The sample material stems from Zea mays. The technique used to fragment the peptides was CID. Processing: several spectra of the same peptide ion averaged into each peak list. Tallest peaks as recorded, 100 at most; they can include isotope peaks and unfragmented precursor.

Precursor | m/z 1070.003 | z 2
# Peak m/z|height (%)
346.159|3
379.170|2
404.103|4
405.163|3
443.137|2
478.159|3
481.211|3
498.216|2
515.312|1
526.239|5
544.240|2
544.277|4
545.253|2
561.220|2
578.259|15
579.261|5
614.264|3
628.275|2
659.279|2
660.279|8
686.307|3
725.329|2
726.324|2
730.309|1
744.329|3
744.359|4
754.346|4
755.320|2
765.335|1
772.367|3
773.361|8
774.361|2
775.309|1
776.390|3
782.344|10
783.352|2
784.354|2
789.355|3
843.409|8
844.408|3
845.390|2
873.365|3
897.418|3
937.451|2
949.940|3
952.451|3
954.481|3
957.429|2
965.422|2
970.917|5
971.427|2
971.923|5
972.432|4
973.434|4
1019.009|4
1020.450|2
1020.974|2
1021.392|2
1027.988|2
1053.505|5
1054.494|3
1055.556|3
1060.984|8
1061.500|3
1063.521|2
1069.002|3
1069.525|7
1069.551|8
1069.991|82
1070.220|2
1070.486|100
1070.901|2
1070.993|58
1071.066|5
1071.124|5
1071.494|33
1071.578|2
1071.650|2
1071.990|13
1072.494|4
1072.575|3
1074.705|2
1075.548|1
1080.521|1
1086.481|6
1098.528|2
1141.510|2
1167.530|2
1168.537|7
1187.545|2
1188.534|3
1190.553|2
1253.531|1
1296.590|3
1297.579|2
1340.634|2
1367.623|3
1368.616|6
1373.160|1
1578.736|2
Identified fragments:
481.21	y4
578.26	y5
725.33	y6
782.34	y7
952.45	y9
1053.51	y10
1167.53	y11
1296.59	y12
1367.62	y13
970.92	y18^2
1020.45	y19^2
544.24	b5
659.28	b6
772.37	b7
843.41	b8
1086.48	b10
1187.55	b11
1578.74	y15-17
789.36	y15-18^2
897.42	y17-18^2
526.24	b5-18
754.35	b7-18
1340.63	b13-17
744.36	a7
1060.98	prec-18^2
1061.50	prec-17^2
1069.99	prec^2
579.26	y5+i
783.35	y7+i
784.35	y7+2i
844.41	b8+i
971.43	y18^2+i
971.92	y18^2+2i
972.43	y18^2+3i
1054.49	y10+i
1070.49	prec^2+i
1070.99	prec^2+2i
1071.49	prec^2+3i
1188.53	b11+i
1297.58	y12+i
Proposed peptide: VVESEDIAENTGLGFPHTSH
Estimated probability: 99%
Lower-ranked matches: none close
Formula: C92H139N25O34